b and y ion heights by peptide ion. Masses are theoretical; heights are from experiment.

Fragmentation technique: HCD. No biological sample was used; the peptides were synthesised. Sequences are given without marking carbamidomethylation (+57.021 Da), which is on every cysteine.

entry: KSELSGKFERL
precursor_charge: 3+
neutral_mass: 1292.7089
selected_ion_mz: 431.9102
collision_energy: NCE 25
peaks:
  - [282.661, 4, "y4^2+"]
  - [346.708, 2, "y5^2+"]
  - [375.219, 4, "y6^2+"]
  - [417.246, 9, "y3"]
  - [418.735, 7, "y7^2+"]
  - [475.277, 11, "y8^2+"]
  - [539.798, 11, "y9^2+"]
  - [564.314, 30, "y4"]
  - [583.314, 100, "y10^2+"]
  - [602.314, 4, "b6"]
  - [749.430, 4, "y6"]
  - [836.462, 4, "y7"]

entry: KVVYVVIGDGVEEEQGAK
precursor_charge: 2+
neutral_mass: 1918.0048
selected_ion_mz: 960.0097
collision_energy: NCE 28
peaks:
  - [147.113, 4, "y1"]
  - [228.171, 7, "b2"]
  - [275.171, 9, "y3"]
  - [327.239, 20, "b3"]
  - [403.230, 9, "y4"]
  - [490.302, 15, "b4"]
  - [532.273, 9, "y5"]
  - [589.371, 39, "b5"]
  - [661.315, 11, "y6"]
  - [688.439, 39, "b6"]
  - [790.358, 11, "y7"]
  - [801.523, 35, "b7"]
  - [858.545, 9, "b8"]
  - [889.426, 4, "y8"]
  - [946.448, 33, "y9"]
  - [973.572, 7, "b9"]
  - [1061.475, 17, "y10"]
  - [1118.496, 100, "y11"]
  - [1129.662, 2, "b11"]
  - [1231.580, 65, "y12"]
  - [1330.649, 61, "y13"]
  - [1429.717, 26, "y14"]
  - [1516.789, 4, "b14"]
  - [1592.780, 22, "y15"]
  - [1691.849, 13, "y16"]
  - [1790.917, 4, "y17"]

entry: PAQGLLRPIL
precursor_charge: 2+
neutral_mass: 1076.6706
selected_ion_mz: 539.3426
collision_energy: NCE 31
peaks:
  - [132.102, 6, "y1"]
  - [169.097, 37, "b2"]
  - [297.156, 28, "b3"]
  - [342.239, 8, "y3"]
  - [354.177, 6, "b4"]
  - [368.727, 5, "b7^2+"]
  - [417.253, 6, "b8^2+"]
  - [467.261, 5, "b5"]
  - [473.795, 4, "b9^2+"]
  - [498.340, 14, "y4"]
  - [611.424, 29, "y5"]
  - [724.508, 14, "y6"]
  - [736.446, 6, "b7"]
  - [781.529, 100, "y7"]
  - [909.588, 76, "y8"]
  - [946.583, 3, "b9"]
  - [980.625, 71, "y9"]

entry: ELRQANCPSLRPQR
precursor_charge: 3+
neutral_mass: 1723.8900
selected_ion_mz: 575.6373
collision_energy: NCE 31
peaks:
  - [175.119, 56, "y1"]
  - [243.134, 8, "b2"]
  - [335.211, 8, "y5^2+"]
  - [356.690, 8, "b6^2+"]
  - [399.235, 16, "b3"]
  - [400.230, 32, "y3"]
  - [427.254, 24, "y7^2+"]
  - [436.706, 12, "b7^2+"]
  - [507.269, 20, "y8^2+"]
  - [564.291, 56, "y9^2+"]
  - [598.331, 8, "b5"]
  - [599.809, 60, "y10^2+"]
  - [663.341, 24, "b11^2+"]
  - [663.838, 100, "y11^2+"]
  - [711.867, 8, "b12^2+"]
  - [712.374, 52, "b6"]
  - [775.896, 52, "b13^2+"]
  - [872.404, 24, "b7"]

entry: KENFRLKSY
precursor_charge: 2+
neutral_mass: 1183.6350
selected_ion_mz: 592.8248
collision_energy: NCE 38
peaks:
  - [182.081, 31, "y1"]
  - [258.145, 5, "b2"]
  - [269.113, 19, "y2"]
  - [372.188, 5, "b3"]
  - [397.208, 7, "y3"]
  - [458.772, 16, "b7^2+"]
  - [502.288, 5, "b8^2+"]
  - [510.292, 3, "y4"]
  - [519.256, 5, "b4"]
  - [666.393, 10, "y5"]
  - [675.357, 8, "b5"]
  - [788.441, 37, "b6"]
  - [813.462, 15, "y6"]
  - [916.536, 16, "b7"]
  - [927.505, 84, "y7"]
  - [1056.547, 100, "y8"]

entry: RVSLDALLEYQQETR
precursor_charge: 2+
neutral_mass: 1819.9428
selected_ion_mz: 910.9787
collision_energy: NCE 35
peaks:
  - [175.119, 46, "y1"]
  - [256.177, 3, "b2"]
  - [276.167, 49, "y2"]
  - [343.209, 4, "b3"]
  - [405.209, 7, "y3"]
  - [434.766, 5, "b8^2+"]
  - [456.293, 8, "b4"]
  - [533.268, 3, "y4"]
  - [571.320, 100, "b5"]
  - [642.357, 8, "b6"]
  - [661.326, 4, "y5"]
  - [755.441, 16, "b7"]
  - [824.390, 28, "y6"]
  - [868.525, 13, "b8"]
  - [953.432, 14, "y7"]
  - [997.568, 38, "b9"]
  - [1066.516, 12, "y8"]
  - [1160.631, 14, "b10"]
  - [1179.600, 10, "y9"]
  - [1250.638, 84, "y10"]
  - [1288.690, 13, "b11"]
  - [1365.664, 12, "y11"]
  - [1416.748, 4, "b12"]
  - [1545.791, 12, "b13"]
  - [1565.781, 9, "y13"]
  - [1664.849, 8, "y14"]

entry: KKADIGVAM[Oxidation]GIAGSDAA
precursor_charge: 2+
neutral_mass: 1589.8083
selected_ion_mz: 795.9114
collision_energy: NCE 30
peaks:
  - [161.092, 29, "y2"]
  - [257.197, 20, "b2"]
  - [328.234, 15, "b3"]
  - [363.151, 7, "y4"]
  - [420.173, 20, "y5"]
  - [443.261, 35, "b4"]
  - [465.758, 4, "b9^2+"]
  - [491.210, 58, "y6"]
  - [494.268, 22, "b10^2+"]
  - [550.810, 34, "b11^2+"]
  - [556.345, 50, "b5"]
  - [586.329, 33, "b12^2+"]
  - [604.294, 7, "y7"]
  - [613.367, 20, "b6"]
  - [614.840, 17, "b13^2+"]
  - [658.356, 23, "b14^2+"]
  - [661.315, 18, "y8"]
  - [712.435, 89, "b7"]
  - [715.869, 100, "b15^2+"]
  - [751.388, 49, "b16^2+"]
  - [783.472, 47, "b8"]
  - [808.351, 9, "y9"]
  - [879.388, 13, "y10"]
  - [930.508, 24, "b9"]
  - [987.529, 29, "b10"]
  - [1035.478, 5, "y12"]
  - [1100.613, 62, "b11"]
  - [1171.650, 37, "b12"]
  - [1228.672, 13, "b13"]

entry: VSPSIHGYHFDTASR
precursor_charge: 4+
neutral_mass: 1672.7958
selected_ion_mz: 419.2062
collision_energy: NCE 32
peaks:
  - [175.119, 13, "y1"]
  - [187.108, 24, "b2"]
  - [262.151, 5, "y2"]
  - [333.188, 9, "y3"]
  - [397.516, 14, "y10^3+"]
  - [417.199, 29, "y7^2+"]
  - [434.236, 54, "y4"]
  - [464.221, 8, "y12^3+"]
  - [496.572, 29, "y13^3+"]
  - [498.730, 4, "y8^2+"]
  - [525.583, 4, "y14^3+"]
  - [527.241, 28, "y9^2+"]
  - [549.263, 53, "y5"]
  - [595.771, 100, "y10^2+"]
  - [652.313, 14, "y11^2+"]
  - [695.829, 36, "y12^2+"]
  - [696.331, 83, "y6"]
  - [744.355, 3, "y13^2+"]
  - [833.390, 27, "y7"]
  - [996.453, 13, "y8"]
  - [1053.475, 31, "y9"]
  - [1190.534, 2, "y10"]